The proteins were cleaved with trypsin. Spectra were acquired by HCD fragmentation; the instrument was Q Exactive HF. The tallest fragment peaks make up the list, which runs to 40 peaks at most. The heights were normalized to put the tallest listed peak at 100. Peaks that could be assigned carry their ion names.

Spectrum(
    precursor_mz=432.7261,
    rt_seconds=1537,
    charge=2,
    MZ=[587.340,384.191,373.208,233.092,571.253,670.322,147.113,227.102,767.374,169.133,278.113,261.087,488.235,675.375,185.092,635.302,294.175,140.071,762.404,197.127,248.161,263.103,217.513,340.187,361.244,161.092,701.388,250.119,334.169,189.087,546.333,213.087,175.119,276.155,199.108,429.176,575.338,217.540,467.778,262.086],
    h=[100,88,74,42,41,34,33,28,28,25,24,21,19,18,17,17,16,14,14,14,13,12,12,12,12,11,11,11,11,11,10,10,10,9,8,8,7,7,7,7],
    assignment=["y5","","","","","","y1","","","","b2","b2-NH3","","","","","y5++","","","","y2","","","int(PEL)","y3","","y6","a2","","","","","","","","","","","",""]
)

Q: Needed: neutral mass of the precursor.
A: 863.438 Da, i.e. (m/z − 1.00728) × 2.

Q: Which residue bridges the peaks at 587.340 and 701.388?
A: The difference is 114.048, which corresponds to asparagine (N), residue mass 114.043.

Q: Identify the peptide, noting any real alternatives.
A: YNPELTK
Estimated probability: 0.99

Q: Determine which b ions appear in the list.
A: b2.

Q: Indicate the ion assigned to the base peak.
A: Peak at m/z 587.340, assigned y5: the last 5 residues (PELTK), charge 1+.

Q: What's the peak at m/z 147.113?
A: m/z 147.113 represents y1, namely the last residue (K), charge 1+.